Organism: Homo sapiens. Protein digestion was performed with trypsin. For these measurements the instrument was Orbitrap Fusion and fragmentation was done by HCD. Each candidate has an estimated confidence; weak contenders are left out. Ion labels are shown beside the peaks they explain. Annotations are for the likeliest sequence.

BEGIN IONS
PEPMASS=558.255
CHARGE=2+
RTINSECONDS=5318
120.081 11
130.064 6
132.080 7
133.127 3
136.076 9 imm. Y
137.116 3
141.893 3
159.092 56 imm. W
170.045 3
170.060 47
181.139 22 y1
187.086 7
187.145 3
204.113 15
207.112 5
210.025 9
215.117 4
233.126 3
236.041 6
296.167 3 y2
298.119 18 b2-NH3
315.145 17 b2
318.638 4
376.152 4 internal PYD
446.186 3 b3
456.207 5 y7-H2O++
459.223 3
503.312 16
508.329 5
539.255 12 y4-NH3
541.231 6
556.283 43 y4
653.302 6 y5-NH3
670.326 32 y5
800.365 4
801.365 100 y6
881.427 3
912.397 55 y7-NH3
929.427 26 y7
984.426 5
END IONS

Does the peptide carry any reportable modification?
Yes, modified as follows: a heavy SILAC label on R8.

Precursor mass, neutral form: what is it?
Mass (neutral) 1114.495 Da, computed as (m/z − 1.00728) × 2.

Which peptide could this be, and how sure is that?
WQMNPYDR(+6) (high)